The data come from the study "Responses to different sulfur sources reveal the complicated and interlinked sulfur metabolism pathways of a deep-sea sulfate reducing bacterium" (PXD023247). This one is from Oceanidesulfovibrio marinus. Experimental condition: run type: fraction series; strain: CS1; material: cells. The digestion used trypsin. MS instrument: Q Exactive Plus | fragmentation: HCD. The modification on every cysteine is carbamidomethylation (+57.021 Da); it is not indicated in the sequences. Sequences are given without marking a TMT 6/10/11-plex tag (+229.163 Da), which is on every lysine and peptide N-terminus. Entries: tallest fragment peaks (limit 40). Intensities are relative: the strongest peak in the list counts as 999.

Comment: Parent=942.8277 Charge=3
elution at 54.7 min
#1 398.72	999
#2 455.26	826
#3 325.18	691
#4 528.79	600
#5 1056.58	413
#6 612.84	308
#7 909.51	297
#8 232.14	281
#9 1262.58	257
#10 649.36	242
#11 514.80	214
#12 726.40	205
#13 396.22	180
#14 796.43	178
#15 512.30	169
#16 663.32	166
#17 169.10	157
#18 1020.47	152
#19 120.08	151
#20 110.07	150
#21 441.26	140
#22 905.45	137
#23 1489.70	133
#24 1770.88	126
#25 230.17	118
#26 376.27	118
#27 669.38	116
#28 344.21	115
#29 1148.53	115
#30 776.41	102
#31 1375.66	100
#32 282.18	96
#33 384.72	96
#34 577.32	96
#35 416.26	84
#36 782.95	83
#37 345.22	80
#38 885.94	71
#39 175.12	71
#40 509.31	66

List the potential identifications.
NPAHFLFPALNLNQDELSCAIGR, 0.99

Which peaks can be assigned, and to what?
110.07 immonium H, 120.08 immonium F, 169.10 internal PA, 175.12 y1, 230.17 tag ion, 232.14 y2, 282.18 internal PAL, 325.18 b4^2+, 344.21 b1, 345.22 y3, 396.22 internal PALN, 398.72 b5^2+, 416.26 y4, 441.26 b2, 455.26 b6^2+, 509.31 internal PALNL, 512.30 b3, 528.79 b7^2+, 577.32 b8^2+, 612.84 b9^2+, 649.36 b4, 663.32 y6, 669.38 b10^2+, 726.40 b11^2+, 776.41 y7, 782.95 b12^2+, 796.43 b5, 885.94 y16^2+, 905.45 y8, 909.51 b6, 1020.47 y9, 1056.58 b7, 1148.53 y10, 1262.58 y11, 1375.66 y12, 1489.70 y13, 1770.88 y16

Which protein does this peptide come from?
Glutamine--scyllo-inositol aminotransferase (DQK91_07735, A0A6P1ZIA0), residues 286 to 308; the same sequence is also encoded elsewhere (other genes: 1).